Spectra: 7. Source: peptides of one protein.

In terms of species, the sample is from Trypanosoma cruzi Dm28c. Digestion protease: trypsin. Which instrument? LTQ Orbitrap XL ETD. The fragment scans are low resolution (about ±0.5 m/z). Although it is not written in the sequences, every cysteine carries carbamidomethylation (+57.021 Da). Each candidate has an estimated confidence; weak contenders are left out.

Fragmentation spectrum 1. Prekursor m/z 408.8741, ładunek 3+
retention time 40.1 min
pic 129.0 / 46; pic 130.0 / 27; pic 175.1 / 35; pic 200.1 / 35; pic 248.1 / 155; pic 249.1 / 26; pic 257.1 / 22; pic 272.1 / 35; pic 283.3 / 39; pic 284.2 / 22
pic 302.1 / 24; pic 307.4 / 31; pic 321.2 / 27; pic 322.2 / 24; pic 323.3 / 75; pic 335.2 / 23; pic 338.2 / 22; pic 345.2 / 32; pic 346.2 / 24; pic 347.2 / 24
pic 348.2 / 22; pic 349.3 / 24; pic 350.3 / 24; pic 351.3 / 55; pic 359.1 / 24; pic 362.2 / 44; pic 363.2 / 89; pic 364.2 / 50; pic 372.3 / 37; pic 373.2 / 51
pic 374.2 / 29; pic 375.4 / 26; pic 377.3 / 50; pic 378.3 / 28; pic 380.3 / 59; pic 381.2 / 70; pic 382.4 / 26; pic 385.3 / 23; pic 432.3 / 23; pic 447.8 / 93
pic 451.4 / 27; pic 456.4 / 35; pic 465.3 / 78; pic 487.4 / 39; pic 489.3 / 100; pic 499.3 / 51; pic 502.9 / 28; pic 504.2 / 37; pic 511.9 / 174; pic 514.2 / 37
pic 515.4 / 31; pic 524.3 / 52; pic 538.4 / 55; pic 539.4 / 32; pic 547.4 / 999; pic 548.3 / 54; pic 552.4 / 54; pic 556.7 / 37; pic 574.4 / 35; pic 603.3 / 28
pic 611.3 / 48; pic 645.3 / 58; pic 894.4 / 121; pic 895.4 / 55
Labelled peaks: 248.1 y2 +TK, 524.3 y4 +FE, 611.3 y5 +S, 894.4 y7 +PW, 447.8 y7++, 511.9 y8++ +K, 547.4 y9++ +A, 489.3 b8++, 129.0 y1-H2O, 175.1 a2, 895.4 y7 M+1
Match: MAKPWSFETK
Posterior probability: 0.99

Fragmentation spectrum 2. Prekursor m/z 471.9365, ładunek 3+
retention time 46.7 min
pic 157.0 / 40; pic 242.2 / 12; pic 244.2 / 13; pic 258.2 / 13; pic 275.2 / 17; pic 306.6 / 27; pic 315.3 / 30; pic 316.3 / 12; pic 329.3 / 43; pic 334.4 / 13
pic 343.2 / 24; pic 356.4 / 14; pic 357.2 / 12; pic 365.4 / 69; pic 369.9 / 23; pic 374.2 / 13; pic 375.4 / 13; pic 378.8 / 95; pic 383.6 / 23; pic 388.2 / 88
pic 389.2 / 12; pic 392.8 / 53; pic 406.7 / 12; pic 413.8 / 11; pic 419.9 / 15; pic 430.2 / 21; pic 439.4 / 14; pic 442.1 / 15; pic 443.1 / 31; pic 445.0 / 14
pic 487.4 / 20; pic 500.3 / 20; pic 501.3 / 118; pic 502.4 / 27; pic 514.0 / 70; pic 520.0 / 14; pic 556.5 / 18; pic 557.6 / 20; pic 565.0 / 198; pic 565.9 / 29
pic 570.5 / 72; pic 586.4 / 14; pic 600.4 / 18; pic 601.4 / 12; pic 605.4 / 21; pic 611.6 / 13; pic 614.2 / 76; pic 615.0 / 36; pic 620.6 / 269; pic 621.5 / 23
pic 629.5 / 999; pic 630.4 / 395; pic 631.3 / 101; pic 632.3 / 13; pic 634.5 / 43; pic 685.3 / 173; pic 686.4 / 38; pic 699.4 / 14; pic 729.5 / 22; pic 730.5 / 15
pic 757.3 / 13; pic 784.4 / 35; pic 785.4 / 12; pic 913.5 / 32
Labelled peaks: 388.2 y3 +LQK, 501.3 y4 +L, 630.4 y5 +E, 729.5 y6 +V, 365.4 y6++, 565.0 y10++, 629.5 y11++ +E, 157.0 b2 +GV, 685.3 b7, 784.4 b8 +V, 392.8 b8++, 913.5 b9 +E, 514.0 b10++ +L, 570.5 b11++ +L, 634.5 b12++ +Q, 620.6 y11-H2O++, 383.6 b8-H2O++, 389.2 y3 M+1, 502.4 y4 M+1, 631.3 y5 M+1, 686.4 b7 M+1, 785.4 b8 M+1
Match: GVEGKDVVELLQK
Posterior probability: 0.99

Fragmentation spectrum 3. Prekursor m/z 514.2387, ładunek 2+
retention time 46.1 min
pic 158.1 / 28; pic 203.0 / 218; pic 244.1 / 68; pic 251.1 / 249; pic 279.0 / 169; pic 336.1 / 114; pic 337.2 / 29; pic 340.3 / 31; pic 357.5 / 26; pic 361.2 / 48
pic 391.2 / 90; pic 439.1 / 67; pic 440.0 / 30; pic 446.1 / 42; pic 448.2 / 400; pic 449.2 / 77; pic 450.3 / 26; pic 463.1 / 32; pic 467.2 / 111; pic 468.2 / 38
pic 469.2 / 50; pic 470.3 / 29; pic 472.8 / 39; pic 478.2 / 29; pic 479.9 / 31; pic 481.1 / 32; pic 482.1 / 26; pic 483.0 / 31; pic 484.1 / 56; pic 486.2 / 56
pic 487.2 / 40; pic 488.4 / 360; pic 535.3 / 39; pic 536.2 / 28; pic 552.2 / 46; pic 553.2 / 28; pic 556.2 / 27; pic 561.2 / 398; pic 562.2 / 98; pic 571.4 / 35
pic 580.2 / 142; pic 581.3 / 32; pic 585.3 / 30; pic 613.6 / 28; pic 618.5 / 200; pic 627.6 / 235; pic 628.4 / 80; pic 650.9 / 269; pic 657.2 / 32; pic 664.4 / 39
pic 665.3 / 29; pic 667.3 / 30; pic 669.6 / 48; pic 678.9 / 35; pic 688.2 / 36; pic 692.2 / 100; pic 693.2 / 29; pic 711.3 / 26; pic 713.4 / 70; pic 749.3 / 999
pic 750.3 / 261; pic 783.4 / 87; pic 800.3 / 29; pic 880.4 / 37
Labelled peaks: 361.2 y3 +ADR, 448.2 y4 +S, 561.2 y5 +I, 692.2 y6 +M, 749.3 y7 +G, 880.4 y8 +M, 279.0 b2 +FM, 336.1 b3 +G, 467.2 b4 +M, 580.2 b5 +I, 667.3 b6 +S, 158.1 y1-NH3, 251.1 a2, 439.1 a4, 552.2 a5, 468.2 b4 M+1, 581.3 b5 M+1, 693.2 y6 M+1, 750.3 y7 M+1
Match: FMGMISADR
Posterior probability: 0.99

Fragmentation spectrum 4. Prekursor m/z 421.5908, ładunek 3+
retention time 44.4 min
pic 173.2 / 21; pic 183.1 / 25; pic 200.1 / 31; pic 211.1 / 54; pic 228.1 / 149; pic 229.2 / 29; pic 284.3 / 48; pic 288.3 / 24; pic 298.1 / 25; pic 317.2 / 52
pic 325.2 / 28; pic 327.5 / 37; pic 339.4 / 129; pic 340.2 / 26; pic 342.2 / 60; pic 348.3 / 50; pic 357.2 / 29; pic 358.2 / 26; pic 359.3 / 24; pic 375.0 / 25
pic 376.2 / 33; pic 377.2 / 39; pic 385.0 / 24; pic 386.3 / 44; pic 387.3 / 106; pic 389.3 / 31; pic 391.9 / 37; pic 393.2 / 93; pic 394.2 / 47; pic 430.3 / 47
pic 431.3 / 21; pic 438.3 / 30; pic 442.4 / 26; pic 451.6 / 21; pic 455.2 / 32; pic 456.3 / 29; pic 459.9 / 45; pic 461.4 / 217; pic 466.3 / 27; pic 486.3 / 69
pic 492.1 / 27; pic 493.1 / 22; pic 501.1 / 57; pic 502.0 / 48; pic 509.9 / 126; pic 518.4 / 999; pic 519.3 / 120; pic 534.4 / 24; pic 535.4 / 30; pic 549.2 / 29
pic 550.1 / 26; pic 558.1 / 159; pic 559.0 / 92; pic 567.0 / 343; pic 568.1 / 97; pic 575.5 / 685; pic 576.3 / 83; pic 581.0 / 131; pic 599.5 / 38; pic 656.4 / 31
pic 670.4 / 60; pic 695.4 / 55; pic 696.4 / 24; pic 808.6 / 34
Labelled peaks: 317.2 y3 +AVK, 430.3 y4 +I, 695.4 y6 +QH, 808.6 y7 +L, 461.4 y8++ +L, 518.4 y9++ +N, 575.5 y10++ +N, 228.1 b2 +LN, 342.2 b3 +N, 455.2 b4 +L, 211.1 b2-NH3, 325.2 b3-NH3, 438.3 b4-NH3, 200.1 a2
Match: LNNLLQHIAVK
Posterior probability: 0.99

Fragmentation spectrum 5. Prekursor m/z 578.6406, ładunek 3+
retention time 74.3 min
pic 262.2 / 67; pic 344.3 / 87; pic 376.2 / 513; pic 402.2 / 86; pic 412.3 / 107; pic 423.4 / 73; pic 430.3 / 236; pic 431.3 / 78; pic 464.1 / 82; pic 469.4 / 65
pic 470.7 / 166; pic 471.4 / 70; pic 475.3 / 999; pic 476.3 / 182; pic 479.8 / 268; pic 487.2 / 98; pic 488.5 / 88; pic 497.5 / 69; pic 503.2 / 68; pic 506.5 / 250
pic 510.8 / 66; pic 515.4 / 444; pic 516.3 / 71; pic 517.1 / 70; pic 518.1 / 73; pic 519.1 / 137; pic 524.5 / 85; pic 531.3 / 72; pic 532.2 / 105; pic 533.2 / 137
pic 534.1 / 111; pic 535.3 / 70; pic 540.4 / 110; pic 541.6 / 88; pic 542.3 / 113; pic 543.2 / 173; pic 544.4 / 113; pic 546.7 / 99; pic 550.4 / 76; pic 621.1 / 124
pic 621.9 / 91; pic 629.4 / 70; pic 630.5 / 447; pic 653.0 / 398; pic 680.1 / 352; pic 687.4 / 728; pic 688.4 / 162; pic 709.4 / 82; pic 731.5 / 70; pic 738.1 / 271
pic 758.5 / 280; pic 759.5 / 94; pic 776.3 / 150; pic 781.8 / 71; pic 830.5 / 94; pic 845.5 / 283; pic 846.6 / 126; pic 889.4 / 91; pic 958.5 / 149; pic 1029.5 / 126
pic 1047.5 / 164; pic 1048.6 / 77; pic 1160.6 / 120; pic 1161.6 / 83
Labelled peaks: 262.2 y2 +DK, 376.2 y3 +N, 475.3 y4 +V, 687.4 y6 +LV, 344.3 y6++, 758.5 y7 +A, 845.5 y8 +S, 423.4 y8++, 653.0 y13++, 709.4 y14++ +I, 738.1 y15++ +G, 430.3 b5, 487.2 b6 +G, 629.4 b8 +AA, 776.3 b9 +F, 889.4 b10 +I, 1047.5 b12 +SA, 524.5 b12++, 1160.6 b13 +L, 630.5 b14++ +V, 680.1 b15++ +V, 412.3 b5-H2O, 469.4 b6-H2O, 1029.5 b12-H2O, 515.4 b12-H2O++, 402.2 a5, 479.8 y9++ or b11-H2O++, 958.5 b11-H2O or y9, 431.3 b5 M+1, 476.3 y4 M+1, 688.4 y6 M+1, 759.5 y7 M+1, 846.6 y8 M+1, 1048.6 b12 M+1, 1161.6 b13 M+1
Match: DGSGIGAAFISALVVNDK
Posterior probability: 0.99

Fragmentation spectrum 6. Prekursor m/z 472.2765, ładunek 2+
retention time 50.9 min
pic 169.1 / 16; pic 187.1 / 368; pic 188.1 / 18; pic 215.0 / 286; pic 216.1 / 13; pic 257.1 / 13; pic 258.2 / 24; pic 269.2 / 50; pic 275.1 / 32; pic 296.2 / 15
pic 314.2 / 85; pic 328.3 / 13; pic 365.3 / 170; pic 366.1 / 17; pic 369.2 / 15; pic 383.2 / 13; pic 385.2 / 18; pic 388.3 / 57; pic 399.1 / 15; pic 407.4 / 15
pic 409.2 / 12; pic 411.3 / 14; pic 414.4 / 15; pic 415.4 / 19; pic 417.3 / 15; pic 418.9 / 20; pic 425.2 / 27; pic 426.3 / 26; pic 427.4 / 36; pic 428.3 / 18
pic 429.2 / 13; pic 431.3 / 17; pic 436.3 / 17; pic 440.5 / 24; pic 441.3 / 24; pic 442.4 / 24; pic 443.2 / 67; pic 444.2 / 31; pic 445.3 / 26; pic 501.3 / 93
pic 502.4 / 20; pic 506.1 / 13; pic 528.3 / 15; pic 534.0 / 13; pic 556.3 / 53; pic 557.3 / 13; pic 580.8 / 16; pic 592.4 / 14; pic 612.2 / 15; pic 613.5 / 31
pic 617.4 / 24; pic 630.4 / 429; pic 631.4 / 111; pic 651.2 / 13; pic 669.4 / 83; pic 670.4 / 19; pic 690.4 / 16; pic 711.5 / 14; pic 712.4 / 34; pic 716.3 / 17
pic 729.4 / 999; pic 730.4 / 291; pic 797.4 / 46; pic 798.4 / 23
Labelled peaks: 275.1 y2 +QK, 388.3 y3 +L, 501.3 y4 +L, 630.4 y5 +E, 729.4 y6 +V, 365.3 y6++, 215.0 b2 +DV, 314.2 b3 +V, 443.2 b4 +E, 556.3 b5 +L, 669.4 b6 +L, 797.4 b7 +Q, 258.2 y2-NH3, 712.4 y6-NH3, 425.2 b4-H2O, 187.1 a2, 502.4 y4 M+1, 557.3 b5 M+1, 631.4 y5 M+1, 670.4 b6 M+1, 730.4 y6 M+1, 798.4 b7 M+1
Match: DVVELLQK
Posterior probability: 0.99

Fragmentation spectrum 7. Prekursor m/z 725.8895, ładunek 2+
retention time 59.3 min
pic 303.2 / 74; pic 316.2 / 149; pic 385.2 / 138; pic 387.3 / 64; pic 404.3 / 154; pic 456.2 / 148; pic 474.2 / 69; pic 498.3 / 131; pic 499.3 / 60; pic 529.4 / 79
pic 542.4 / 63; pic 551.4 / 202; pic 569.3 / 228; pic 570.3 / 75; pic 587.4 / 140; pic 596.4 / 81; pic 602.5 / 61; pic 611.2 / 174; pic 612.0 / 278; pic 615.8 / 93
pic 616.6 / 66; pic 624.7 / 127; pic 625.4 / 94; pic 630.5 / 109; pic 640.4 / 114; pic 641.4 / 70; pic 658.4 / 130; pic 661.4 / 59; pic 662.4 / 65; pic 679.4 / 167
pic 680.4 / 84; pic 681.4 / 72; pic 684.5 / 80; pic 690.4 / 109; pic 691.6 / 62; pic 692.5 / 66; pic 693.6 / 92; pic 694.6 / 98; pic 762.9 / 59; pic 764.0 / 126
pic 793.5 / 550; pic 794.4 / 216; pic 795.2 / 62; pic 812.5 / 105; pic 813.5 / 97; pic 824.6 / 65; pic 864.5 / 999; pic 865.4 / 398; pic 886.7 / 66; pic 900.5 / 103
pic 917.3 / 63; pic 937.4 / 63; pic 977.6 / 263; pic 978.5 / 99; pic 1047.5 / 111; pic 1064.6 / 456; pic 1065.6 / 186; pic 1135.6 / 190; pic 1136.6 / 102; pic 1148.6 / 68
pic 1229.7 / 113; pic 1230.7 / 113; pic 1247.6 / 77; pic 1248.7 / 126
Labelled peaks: 303.2 y3 +VGK, 404.3 y4 +T, 551.4 y5 +F, 679.4 y6 +Q, 793.5 y7 +N, 864.5 y8 +A, 977.6 y9 +L, 1064.6 y10 +S, 1135.6 y11 +A, 1248.7 y12 +L, 316.2 b3 +MAL, 474.2 b5 +AS, 587.4 b6 +L, 658.4 b7 +A, 900.5 b9 +NQ, 1047.5 b10 +F, 1148.6 b11 +T, 1247.6 b12 +V, 661.4 y6-H2O, 662.4 y6-NH3, 456.2 b5-H2O, 569.3 b6-H2O, 640.4 b7-H2O, 1229.7 b12-H2O, 680.4 y6 M+1, 794.4 y7 M+1, 865.4 y8 M+1, 978.5 y9 M+1, 1065.6 y10 M+1, 1136.6 y11 M+1
Match: MALASLANQFTVGK
Posterior probability: 0.99

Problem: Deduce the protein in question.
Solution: Phosphotransferase (TCDM_04644, V5BQ43).

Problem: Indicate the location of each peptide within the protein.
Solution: LNNLLQHIAVK (5-15), MALASLANQFTVGK (29-42), GVEGKDVVELLQK (185-197), DVVELLQK (190-197), MAKPWSFETK (336-345), FMGMISADR (346-354), DGSGIGAAFISALVVNDK (454-471).

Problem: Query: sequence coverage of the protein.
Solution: 16% coverage, from 75 of 471 residues.